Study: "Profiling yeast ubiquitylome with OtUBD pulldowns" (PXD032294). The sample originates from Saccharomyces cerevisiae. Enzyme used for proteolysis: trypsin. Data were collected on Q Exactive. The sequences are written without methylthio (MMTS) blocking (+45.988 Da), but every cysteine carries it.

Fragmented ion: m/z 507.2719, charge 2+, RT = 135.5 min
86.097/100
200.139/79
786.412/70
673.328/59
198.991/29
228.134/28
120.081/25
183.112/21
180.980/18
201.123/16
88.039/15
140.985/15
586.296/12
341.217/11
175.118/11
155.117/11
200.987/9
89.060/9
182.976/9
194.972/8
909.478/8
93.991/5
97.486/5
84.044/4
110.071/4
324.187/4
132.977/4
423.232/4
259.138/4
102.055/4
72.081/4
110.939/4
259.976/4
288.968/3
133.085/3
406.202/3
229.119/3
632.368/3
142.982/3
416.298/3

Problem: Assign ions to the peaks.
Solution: 86.097 -> imm(L/I), 120.081 -> imm(F), 175.118 -> y1, 183.112 -> internal LS-18, 200.139 -> a2, 201.123 -> internal LS, 228.134 -> b2, 259.138 -> y2-17, 324.187 -> b3-17, 341.217 -> b3, 406.202 -> y3-17, 423.232 -> y3, 586.296 -> y4, 673.328 -> y5, 786.412 -> y6

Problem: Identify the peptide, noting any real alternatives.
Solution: {"NLLSYFTR": "secure"}

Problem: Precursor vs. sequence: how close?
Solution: The error is -4.9 ppm, given a calculated m/z of 507.2744.